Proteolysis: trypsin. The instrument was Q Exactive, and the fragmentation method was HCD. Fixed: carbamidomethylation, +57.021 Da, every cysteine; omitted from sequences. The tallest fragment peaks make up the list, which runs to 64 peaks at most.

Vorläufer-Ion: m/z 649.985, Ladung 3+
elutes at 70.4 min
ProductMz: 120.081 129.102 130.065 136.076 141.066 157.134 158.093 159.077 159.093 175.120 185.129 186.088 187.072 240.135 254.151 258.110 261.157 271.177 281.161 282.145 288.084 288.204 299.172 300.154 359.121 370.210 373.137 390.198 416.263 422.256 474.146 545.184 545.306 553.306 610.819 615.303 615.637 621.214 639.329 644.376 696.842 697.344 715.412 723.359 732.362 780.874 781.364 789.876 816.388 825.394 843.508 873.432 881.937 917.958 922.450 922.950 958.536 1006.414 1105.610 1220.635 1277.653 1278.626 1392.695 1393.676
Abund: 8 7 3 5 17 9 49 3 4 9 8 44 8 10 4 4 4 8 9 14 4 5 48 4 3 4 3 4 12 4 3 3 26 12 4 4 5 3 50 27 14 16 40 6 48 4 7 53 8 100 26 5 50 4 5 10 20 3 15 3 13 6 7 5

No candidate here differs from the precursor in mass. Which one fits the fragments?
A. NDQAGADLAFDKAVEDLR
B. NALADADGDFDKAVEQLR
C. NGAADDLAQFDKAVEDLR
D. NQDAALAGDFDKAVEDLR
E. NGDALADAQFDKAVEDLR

The peptide is NALADADGDFDKAVEQLR (B).

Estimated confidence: 0.99
Ion assignments: {"120.081": "imm(F)", "157.134": "int AL-CO", "158.093": "a2", "159.077": "int AD-CO", "175.120": "y1", "185.129": "int AL", "186.088": "b2", "187.072": "int AD", "258.110": "int EQ", "271.177": "a3", "281.161": "b3-H2O", "282.145": "b3-NH3", "288.084": "int DGD", "288.204": "y2", "299.172": "b3", "300.154": "int LAD", "359.121": "int DADG", "370.210": "b4", "373.137": "int ADAD", "416.263": "y3", "422.256": "y7++", "545.306": "y4", "553.306": "y9++", "610.819": "y10++", "639.329": "y11++", "644.376": "y5", "696.842": "y12++", "697.344": "y12++ 13C", "715.412": "y6", "723.359": "y13-H2O++", "732.362": "y13++", "780.874": "y14-H2O++", "781.364": "y14-NH3++", "789.876": "y14++", "816.388": "y15-H2O++", "825.394": "y15++", "843.508": "y7", "881.937": "y16++", "958.536": "y8", "1105.610": "y9", "1220.635": "y10", "1277.653": "y11"}